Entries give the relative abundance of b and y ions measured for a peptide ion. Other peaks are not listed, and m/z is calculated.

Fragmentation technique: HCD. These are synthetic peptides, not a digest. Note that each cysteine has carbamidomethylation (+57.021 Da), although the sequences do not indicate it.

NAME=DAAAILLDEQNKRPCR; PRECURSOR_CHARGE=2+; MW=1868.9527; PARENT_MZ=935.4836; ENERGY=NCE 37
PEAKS
175.119 / 25 (y1)
187.071 / 26 (b2)
258.108 / 92 (b3)
329.146 / 100 (b4)
432.202 / 36 (y3)
442.230 / 31 (b5)
544.275 / 65 (y8++)
555.314 / 5 (b6)
658.330 / 5 (y10++)
714.872 / 7 (y11++)
771.414 / 8 (y12++)
877.970 / 36 (y15++)
958.500 / 5 (y7)
1428.738 / 6 (y11)
1438.765 / 5 (b13)

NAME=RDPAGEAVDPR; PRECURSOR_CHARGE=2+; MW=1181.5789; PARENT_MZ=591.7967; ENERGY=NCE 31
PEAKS
175.119 / 5 (y1)
272.135 / 8 (b2)
272.172 / 100 (y2)
626.289 / 1 (b6)
697.326 / 1 (b7)
796.395 / 1 (b8)
814.405 / 1 (y8)
911.422 / 86 (b9)

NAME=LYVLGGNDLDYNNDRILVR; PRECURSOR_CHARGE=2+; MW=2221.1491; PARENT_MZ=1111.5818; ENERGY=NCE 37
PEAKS
175.119 / 42 (y1)
274.187 / 7 (y2)
277.155 / 100 (b2)
376.223 / 18 (b3)
387.271 / 10 (y3)
489.307 / 1 (b4)
500.355 / 18 (y4)
581.820 / 59 (y9++)
656.457 / 20 (y5)
695.875 / 26 (y11++)
753.389 / 1 (y12++)
838.921 / 1 (y14++)
867.432 / 4 (y15++)
923.974 / 4 (y16++)
973.508 / 4 (y17++)
1055.040 / 2 (y18++)
1162.633 / 6 (y9)
1390.744 / 1 (y11)
1733.857 / 1 (y15)

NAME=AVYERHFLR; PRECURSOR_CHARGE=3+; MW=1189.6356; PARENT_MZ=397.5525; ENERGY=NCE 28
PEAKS
171.113 / 4 (b2)
175.119 / 5 (y1)
286.669 / 1 (y4++)
288.203 / 1 (y2)
334.176 / 1 (b3)
364.719 / 4 (y5++)
429.241 / 6 (y6++)
435.271 / 2 (y3)
510.772 / 100 (y7++)
560.307 / 18 (y8++)
572.330 / 3 (y4)
619.320 / 1 (b5)

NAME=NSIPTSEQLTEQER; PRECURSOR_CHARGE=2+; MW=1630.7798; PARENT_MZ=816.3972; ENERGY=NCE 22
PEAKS
175.119 / 1 (y1)
202.082 / 9 (b2)
304.162 / 1 (y2)
315.166 / 33 (b3)
412.219 / 1 (b4)
432.220 / 2 (y3)
513.267 / 1 (b5)
561.263 / 2 (y4)
600.299 / 1 (b6)
610.791 / 1 (y10++)
659.318 / 100 (y11++)
662.310 / 5 (y5)
715.860 / 14 (y12++)
729.341 / 1 (b7)
759.376 / 1 (y13++)
775.394 / 3 (y6)
857.400 / 1 (b8)
903.453 / 4 (y7)
970.484 / 1 (b9)
1032.496 / 3 (y8)
1071.532 / 1 (b10)
1119.528 / 4 (y9)
1200.574 / 1 (b11)
1220.575 / 3 (y10)
1317.628 / 89 (y11)
1328.633 / 1 (b12)
1430.712 / 1 (y12)
1457.675 / 1 (b13)

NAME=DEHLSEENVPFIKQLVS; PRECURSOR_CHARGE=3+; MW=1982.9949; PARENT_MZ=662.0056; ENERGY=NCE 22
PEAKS
106.050 / 9 (y1)
205.118 / 7 (y2)
382.136 / 1 (b3)
420.672 / 1 (b7++)
446.261 / 1 (y4)
466.284 / 100 (y8++)
477.694 / 28 (b8++)
495.220 / 2 (b4)
515.818 / 2 (y9++)
527.228 / 36 (b9++)
574.356 / 4 (y5)
575.754 / 3 (b10++)
582.252 / 1 (b5)
649.288 / 1 (b11++)
687.440 / 4 (y6)
705.830 / 2 (b12++)
711.294 / 2 (b6)
769.878 / 3 (b13++)
833.907 / 26 (b14++)
840.337 / 4 (b7)
890.449 / 44 (b15++)
931.561 / 58 (y8)
939.983 / 10 (b16++)
954.380 / 43 (b8)
1053.448 / 44 (b9)
1410.654 / 1 (b12)

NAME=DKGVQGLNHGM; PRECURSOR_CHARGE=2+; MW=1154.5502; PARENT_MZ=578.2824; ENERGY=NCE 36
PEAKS
150.058 / 100 (y1)
207.080 / 13 (y2)
244.129 / 59 (b2)
286.136 / 2 (y5++)
301.151 / 36 (b3)
344.139 / 91 (y3)
378.677 / 2 (y7++)
400.219 / 26 (b4)
458.182 / 39 (y4)
475.246 / 20 (b9++)
503.757 / 28 (b10++)
520.769 / 30 (y10++)
528.278 / 12 (b5)
571.266 / 8 (y5)
585.299 / 4 (b6)
628.287 / 58 (y6)
756.346 / 22 (y7)
812.426 / 21 (b8)
855.414 / 16 (y8)
912.436 / 67 (y9)
949.485 / 4 (b9)